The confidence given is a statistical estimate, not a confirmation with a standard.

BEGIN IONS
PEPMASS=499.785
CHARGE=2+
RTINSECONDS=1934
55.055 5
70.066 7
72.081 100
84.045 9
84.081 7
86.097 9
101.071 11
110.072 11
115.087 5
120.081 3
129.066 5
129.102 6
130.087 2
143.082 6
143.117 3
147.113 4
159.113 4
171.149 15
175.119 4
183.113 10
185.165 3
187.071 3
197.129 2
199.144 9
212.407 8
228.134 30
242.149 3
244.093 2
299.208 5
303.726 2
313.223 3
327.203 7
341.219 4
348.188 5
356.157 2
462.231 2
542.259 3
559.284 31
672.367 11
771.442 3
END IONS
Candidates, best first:
1. GAVVLPNGSGK 0.99
Mods: none; Molecular formula: C43H75N13O14; Theoretical neutral mass: 997.5556 Da; Intensity explained: 75%; Cleavages seen: 7 of 10; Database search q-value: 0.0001; Source protein: Large ribosomal subunit protein uL1 (rplA, A0A3F3H4S8); Residues: 62-72; Measured neutral mass: 997.555 Da
Assignments: [(70.066, "Imm-P"), (72.081, "Imm-V"), (84.081, "Imm-K-NH3"), (86.097, "Imm-L/I"), (101.071, "a2"), (129.066, "b2"), (129.102, "y1-H2O"), (130.087, "y1-NH3"), (147.113, "y1"), (171.149, "int. VV-CO"), (199.144, "int. VV"), (228.134, "b3"), (299.208, "a4"), (327.203, "b4"), (348.188, "y4"), (356.157, "int. PNGS"), (462.231, "y5"), (542.259, "y6-NH3"), (559.284, "y6"), (672.367, "y7"), (771.442, "y8")]

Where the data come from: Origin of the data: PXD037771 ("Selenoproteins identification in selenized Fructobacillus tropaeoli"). In terms of species, the sample is from Fructobacillus tropaeoli. Experimental condition: strain: CRL 2034; material: cell-free extract; medium: MRSf; time: 24 h growth; extract: size-exclusion chromatography selenium peak fraction, trypsin digest. Proteins were digested with trypsin. Acquisition details: instrument Q Exactive HF, fragmentation HCD.